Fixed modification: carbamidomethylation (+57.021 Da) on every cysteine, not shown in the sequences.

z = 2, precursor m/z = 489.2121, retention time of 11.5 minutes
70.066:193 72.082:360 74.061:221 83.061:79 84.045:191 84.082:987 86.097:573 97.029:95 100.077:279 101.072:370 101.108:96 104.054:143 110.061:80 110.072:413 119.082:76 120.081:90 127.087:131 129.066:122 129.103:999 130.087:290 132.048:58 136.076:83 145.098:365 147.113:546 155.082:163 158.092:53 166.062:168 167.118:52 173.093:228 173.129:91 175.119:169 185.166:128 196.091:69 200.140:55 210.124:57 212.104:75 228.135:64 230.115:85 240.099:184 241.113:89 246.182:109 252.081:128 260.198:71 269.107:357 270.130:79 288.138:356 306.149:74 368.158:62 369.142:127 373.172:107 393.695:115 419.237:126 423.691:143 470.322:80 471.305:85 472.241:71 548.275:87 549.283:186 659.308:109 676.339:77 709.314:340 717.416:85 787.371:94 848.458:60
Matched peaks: 175.119 [y1 +R], 549.283 [y5], 709.314 [y6 +C], 423.691 [y7^2 +H], 269.107 [b2 +MH], 158.092 [y1-NH3], 241.113 [a2], 72.082 [imm V], 104.054 [imm M], 110.072 [imm H]
Peptide: MHCSVMGR
ID confidence: very high
Other contenders: none found
Matched intensity: 19%
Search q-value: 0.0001
Observed mass: 976.410 Da

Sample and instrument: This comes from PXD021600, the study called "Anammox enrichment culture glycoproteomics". Organisms in this study: Candidatus Kuenenia stuttgartensis and Candidatus Brocadia sapporoensis. Sample conditions: material: enrichment culture biomass. Protein cleavage by trypsin. For these measurements the instrument was Q Exactive and fragmentation was done by HCD.